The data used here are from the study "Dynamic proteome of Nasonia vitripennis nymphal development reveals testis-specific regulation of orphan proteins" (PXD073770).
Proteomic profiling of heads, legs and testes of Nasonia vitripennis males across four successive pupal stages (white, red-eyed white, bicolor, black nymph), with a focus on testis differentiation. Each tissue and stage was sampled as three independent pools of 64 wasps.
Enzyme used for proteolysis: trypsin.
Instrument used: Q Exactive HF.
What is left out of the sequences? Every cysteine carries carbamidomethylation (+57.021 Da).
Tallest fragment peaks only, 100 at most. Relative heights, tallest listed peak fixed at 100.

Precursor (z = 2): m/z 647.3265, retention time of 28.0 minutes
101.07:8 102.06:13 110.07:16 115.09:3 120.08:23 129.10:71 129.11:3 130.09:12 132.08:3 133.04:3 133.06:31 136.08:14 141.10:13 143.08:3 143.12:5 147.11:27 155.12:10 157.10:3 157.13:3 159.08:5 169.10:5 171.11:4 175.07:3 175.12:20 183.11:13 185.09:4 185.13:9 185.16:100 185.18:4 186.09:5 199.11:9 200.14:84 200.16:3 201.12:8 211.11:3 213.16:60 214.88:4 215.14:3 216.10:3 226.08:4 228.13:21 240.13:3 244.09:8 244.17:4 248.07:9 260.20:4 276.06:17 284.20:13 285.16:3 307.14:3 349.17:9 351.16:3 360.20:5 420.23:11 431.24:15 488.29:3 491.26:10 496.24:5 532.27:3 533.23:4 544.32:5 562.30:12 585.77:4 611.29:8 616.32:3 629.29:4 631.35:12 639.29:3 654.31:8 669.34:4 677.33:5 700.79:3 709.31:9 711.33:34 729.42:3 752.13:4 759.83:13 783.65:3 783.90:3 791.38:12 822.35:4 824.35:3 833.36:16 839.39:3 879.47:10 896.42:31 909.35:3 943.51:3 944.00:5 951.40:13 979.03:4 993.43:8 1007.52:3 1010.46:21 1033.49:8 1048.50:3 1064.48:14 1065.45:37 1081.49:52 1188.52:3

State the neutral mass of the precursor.
The value is 1292.638 Da, the product of (m/z − 1.00728) and 2.

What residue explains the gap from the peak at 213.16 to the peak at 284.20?
Peak-to-peak difference 71.04; matches alanine (A), residue mass 71.04.

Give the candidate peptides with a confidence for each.
VLANGQGGTFSDK [very strong]

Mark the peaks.
Imm-Q 101.07 | Imm-F 120.08 | y1-H2O 129.10 | y1-NH3 130.09 | y1 147.11 | a2 185.16 | b2 213.16 | int. GGT 216.10 | b3 284.20 | y3 349.17 | y4 496.24 | y6 654.31 | y7 711.33 | y8 839.39 | y9 896.42 | y10-NH3 993.43 | y10 1010.46 | y11-NH3 1064.48 | y11 1081.49
Likely co-fragmented peptide: NINCNDAACLK/2 at m/z 646.79, with b2 228.13 | y2 260.20 | y3 420.23 | y4 491.26 | y5 562.30 | y6 677.33 | y8 951.40 | y9 1065.45